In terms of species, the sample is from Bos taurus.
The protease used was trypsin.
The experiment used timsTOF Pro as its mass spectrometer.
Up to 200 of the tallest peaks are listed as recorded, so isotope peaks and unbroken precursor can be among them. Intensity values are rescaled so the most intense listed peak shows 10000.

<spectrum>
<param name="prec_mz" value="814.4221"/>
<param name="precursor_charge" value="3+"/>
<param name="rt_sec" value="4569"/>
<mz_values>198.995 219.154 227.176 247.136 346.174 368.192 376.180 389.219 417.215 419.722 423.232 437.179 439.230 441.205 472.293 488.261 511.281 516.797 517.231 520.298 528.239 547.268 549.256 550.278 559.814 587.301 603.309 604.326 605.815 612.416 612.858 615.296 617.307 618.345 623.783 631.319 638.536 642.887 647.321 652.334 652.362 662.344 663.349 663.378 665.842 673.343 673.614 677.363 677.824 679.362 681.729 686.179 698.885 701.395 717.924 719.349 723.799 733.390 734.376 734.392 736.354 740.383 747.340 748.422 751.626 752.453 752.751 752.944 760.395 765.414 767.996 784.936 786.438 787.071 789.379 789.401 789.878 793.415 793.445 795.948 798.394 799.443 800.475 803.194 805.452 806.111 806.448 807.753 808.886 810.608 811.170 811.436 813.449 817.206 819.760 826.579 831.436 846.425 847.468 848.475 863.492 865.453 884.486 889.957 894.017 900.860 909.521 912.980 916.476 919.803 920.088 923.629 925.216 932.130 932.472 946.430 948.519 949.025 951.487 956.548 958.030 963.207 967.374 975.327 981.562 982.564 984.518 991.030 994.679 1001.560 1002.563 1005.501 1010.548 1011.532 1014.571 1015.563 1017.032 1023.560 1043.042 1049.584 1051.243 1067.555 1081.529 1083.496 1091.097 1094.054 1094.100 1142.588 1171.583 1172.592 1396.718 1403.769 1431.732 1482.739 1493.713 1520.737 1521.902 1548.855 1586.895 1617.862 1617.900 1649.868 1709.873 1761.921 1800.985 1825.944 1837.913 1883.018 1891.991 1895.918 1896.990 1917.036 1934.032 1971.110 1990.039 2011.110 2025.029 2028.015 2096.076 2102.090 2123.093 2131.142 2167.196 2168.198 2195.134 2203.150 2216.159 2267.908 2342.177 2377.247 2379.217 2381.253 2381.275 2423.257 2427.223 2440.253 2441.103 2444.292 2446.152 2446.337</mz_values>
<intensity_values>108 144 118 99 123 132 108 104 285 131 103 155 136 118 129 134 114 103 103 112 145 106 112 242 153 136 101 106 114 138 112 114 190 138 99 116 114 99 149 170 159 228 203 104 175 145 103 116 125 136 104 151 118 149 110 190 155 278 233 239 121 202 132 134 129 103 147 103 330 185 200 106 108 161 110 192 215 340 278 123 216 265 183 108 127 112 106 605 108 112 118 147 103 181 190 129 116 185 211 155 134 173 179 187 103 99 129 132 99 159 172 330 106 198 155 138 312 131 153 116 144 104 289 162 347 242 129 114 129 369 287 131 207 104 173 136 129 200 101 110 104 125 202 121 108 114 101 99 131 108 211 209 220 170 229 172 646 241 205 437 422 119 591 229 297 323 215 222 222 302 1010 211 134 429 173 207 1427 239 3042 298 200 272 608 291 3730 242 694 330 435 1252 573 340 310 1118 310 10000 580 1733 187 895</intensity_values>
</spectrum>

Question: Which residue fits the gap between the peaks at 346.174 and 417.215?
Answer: The peaks are 71.041 apart, matching alanine (A) with residue mass 71.037.

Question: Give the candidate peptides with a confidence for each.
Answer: VM[Oxidation]VAEALDISRETYLAILM[Oxidation]DR (confident)

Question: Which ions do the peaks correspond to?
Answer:
b3: 346.174
b4: 417.215
y3: 437.179
b5-H2O: 528.239
b6: 617.307
b12^2: 665.842
y12-H2O^2: 733.390
y6: 734.376
b14-NH3^2: 789.379
y7: 847.468
y7 iso1: 848.475
b16^2: 889.957
y15^2: 912.980
y16^2: 948.519
y16^2 iso1: 949.025
y8: 1010.548
b19-H2O^2: 1067.555
y20^2: 1171.583
y11: 1396.718
b13: 1431.732
b17: 1891.991
y17: 2025.029
y18: 2096.076
y19-CH4SO: 2131.142
y19: 2195.134
y20: 2342.177